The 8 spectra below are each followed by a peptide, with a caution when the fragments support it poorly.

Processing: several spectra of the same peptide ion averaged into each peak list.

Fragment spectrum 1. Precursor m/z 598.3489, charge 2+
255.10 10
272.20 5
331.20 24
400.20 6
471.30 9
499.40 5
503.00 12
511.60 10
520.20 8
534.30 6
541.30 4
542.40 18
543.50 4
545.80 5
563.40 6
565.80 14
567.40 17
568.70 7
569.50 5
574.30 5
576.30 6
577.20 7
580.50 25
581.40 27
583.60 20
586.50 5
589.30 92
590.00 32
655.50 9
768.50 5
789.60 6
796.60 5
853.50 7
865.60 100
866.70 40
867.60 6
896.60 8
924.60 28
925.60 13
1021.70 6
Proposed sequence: SSRPLLAAGAPR
Match probability: 0.99
PTMs: none
Calculated monoisotopic mass: 1194.6833 Da
Intensity explained: 62%
Bond coverage: 7 of 11
Residues the ladder does not order: S1-R3, P4-L5, P11-R12
Ions assigned: 255.10 (y_2-NH3+), 272.20 (y_2+), 331.20 (b_3+), 471.30 (y_5+), 511.60 (y_10++ or b_11++), 541.30 (b_5+), 542.40 (y_6+), 543.50 (y_6+ M+1), 589.30 (p-H2O++), 655.50 (y_7+), 796.60 (b_8+), 853.50 (b_9+), 865.60 (y_9+), 866.70 (y_9+ M+1), 896.60 (a_10+), 924.60 (b_10+), 925.60 (b_10+ M+1)

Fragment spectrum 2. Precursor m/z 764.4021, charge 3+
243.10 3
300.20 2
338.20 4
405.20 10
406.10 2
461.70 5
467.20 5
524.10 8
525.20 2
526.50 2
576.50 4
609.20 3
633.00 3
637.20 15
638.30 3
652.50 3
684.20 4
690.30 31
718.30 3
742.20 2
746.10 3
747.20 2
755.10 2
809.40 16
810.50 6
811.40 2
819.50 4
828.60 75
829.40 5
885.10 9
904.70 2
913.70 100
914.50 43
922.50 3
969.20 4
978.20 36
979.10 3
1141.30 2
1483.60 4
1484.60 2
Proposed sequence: Q(pyro)ILEGLEFNLTQIPEADIHK
Match probability: 0.90
PTMs: cyclisation to pyroglutamate on Q1
Calculated monoisotopic mass: 2290.1845 Da
Intensity explained: 26%
Bond coverage: 9 of 19
Organism: Rattus norvegicus
Residues the ladder does not order: Q1-L3, E7-F8, T11-Q12, P14-K20
Ions assigned: 338.20 (b_3+), 405.20 (y_7++), 461.70 (y_8++), 467.20 (b_4+), 524.10 (b_5+), 525.20 (b_5+ M+1), 576.50 (y_10++), 633.00 (y_11++), 637.20 (b_6+), 638.30 (b_6+ M+1), 690.30 (y_12++), 809.40 (y_7+), 810.50 (y_7+ M+1), 922.50 (y_8+)

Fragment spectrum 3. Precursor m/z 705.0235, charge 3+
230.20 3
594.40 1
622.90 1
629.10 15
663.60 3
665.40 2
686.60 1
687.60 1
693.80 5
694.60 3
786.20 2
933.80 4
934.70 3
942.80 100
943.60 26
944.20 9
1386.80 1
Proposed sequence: TQPTDAIPASQFTPSSHISK
Match probability: 0.60
Ions assigned: 230.20 (b_2+), 629.10 (y_18+++ or b_12++), 693.80 (y_13++), 942.80 (y_18++), 1386.80 (y_13+)

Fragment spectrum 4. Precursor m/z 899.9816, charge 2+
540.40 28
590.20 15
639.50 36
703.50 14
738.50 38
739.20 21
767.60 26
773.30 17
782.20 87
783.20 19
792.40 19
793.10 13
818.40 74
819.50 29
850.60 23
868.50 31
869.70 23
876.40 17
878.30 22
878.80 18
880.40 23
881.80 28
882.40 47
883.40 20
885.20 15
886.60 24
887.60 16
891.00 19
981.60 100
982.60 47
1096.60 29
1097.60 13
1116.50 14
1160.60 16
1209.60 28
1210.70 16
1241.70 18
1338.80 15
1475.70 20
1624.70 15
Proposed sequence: VHSHEIDLTKVHVER
Match probability: 0.99
PTMs: none
Calculated monoisotopic mass: 1797.9486 Da
Intensity explained: 68%
Bond coverage: 11 of 14
Residues the ladder does not order: V1-H2, H12-E14
Ions assigned: 540.40 (y_4+), 590.20 (b_5+), 639.50 (y_5+), 703.50 (b_6+), 738.50 (y_12++), 767.60 (y_6+), 782.20 (y_13++), 818.40 (b_7+), 819.50 (b_7+ M+1), 850.60 (y_14++ or y_7-H2O+), 868.50 (y_7+), 891.00 (p-H2O++), 981.60 (y_8+), 982.60 (y_8+ M+1), 1096.60 (y_9+), 1097.60 (y_9+ M+1), 1160.60 (b_10+), 1209.60 (y_10+), 1210.70 (y_10+ M+1), 1241.70 (b_11-H2O+), 1338.80 (y_11+), 1475.70 (y_12+), 1624.70 (b_14+)

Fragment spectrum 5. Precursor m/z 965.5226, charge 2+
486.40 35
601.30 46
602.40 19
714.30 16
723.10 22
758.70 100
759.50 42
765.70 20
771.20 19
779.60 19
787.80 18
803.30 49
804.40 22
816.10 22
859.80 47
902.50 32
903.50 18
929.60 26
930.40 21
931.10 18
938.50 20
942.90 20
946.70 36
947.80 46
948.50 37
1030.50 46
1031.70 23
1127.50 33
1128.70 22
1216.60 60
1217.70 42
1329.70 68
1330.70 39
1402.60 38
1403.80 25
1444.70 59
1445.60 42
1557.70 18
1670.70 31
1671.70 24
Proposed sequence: VLSDLGEGEKVSDDIIIK
Match probability: 0.99
PTMs: none
Calculated monoisotopic mass: 1929.0306 Da
Intensity explained: 75%
Bond coverage: 13 of 17
Residues the ladder does not order: V1-L2, G6-E7, S12-D13, I17-K18
Ions assigned: 486.40 (y_4+), 601.30 (y_5+), 602.40 (y_5+ M+1), 714.30 (b_7+), 723.10 (b_14++), 758.70 (y_14++), 771.20 (b_8+), 779.60 (b_15++), 803.30 (y_7+), 804.40 (y_7+ M+1), 816.10 (y_15++), 859.80 (y_16++), 902.50 (y_8+), 903.50 (y_8+ M+1), 1030.50 (y_9+), 1031.70 (y_9+ M+1), 1127.50 (b_11+), 1128.70 (b_11+ M+1), 1216.60 (y_11+), 1217.70 (y_11+ M+1), 1329.70 (b_13+), 1330.70 (b_13+ M+1), 1402.60 (y_13+), 1444.70 (b_14+), 1445.60 (b_14+ M+1), 1557.70 (b_15+), 1670.70 (b_16+), 1671.70 (b_16+ M+1)

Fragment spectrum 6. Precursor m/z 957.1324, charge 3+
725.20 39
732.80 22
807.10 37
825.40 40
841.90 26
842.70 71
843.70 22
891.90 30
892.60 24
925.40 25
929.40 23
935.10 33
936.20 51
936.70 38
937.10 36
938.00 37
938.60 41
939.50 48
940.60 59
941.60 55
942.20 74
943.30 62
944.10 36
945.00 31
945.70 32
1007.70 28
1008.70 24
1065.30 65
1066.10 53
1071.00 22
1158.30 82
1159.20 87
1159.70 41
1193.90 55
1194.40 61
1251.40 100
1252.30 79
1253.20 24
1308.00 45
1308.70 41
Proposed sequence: VGVIDAWDMTVAYGTNDVHPPEEVVR
Match probability: 0.90
PTMs: none
Calculated monoisotopic mass: 2868.3752 Da
Intensity explained: 32%
Bond coverage: 11 of 25
Organism: Rattus norvegicus
Residues the ladder does not order: V1-V3, A12-Y13, G14-H19, P20-R26
Ions assigned: 725.20 (y_13++), 825.40 (y_7+), 841.90 (y_15++), 891.90 (y_16++), 942.20 (y_17++), 1007.70 (y_18++), 1065.30 (y_19++), 1158.30 (y_20++), 1193.90 (y_21++), 1251.40 (y_22++), 1308.00 (y_23++)

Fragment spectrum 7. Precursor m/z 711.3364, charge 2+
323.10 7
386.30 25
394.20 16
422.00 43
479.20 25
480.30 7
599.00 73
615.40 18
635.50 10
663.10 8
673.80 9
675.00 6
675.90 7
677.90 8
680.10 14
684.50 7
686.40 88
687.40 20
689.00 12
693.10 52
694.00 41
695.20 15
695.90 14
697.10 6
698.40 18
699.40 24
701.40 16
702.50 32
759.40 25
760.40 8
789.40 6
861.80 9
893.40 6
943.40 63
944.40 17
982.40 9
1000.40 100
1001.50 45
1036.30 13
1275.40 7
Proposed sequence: Q(pyro)NPVGPGSSGGDPAAK
Match probability: 0.99
PTMs: cyclisation to pyroglutamate on Q1
Calculated monoisotopic mass: 1420.6583 Da
Intensity explained: 52%
Bond coverage: 6 of 15
Organism: Rattus norvegicus
Residues the ladder does not order: Q1-N2, P6-D12, P13-A15
Ions assigned: 323.10 (b_3+), 386.30 (y_4+), 394.20 (a_4+), 422.00 (b_4+), 479.20 (b_5+), 480.30 (b_5+ M+1), 599.00 (y_14++), 615.40 (y_7+ or b_7-H2O+), 684.50 (y_8-H2O+), 893.40 (a_11+), 943.40 (y_11+), 944.40 (y_11+ M+1), 982.40 (y_12-H2O+), 1000.40 (y_12+), 1001.50 (y_12+ M+1), 1036.30 (b_12+), 1275.40 (b_15+)

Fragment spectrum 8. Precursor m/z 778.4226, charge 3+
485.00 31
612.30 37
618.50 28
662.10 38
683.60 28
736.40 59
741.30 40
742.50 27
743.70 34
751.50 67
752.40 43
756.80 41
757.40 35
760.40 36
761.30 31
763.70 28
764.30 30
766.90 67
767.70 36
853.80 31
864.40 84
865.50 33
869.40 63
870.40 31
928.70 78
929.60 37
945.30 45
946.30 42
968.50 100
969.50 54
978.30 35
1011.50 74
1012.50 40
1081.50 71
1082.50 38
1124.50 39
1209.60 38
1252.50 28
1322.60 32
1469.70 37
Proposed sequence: NREIVEQVIQLFKEEVMTK
Match probability: 0.99
PTMs: none
Calculated monoisotopic mass: 2332.2461 Da
Intensity explained: 64%
Bond coverage: 11 of 18
Residues the ladder does not order: N1-V5, M17-K19
Ions assigned: 485.00 (b_8++), 612.30 (b_5+), 618.50 (y_10-NH3++), 662.10 (b_11++), 683.60 (y_11++), 736.40 (y_6+), 741.30 (b_6+), 864.40 (y_7+), 865.50 (y_7+ M+1), 869.40 (b_7+), 870.40 (b_7+ M+1), 928.70 (b_15++), 968.50 (b_8+), 969.50 (b_8+ M+1), 978.30 (b_16++), 1011.50 (y_8+), 1012.50 (y_8+ M+1), 1081.50 (b_9+), 1082.50 (b_9+ M+1), 1124.50 (y_9+), 1209.60 (b_10+), 1252.50 (y_10+), 1322.60 (b_11+), 1469.70 (b_12+)

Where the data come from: The sample derives from Rattus norvegicus. Frag. method: CID. MS2 resolution: low (0.5 m/z tolerance).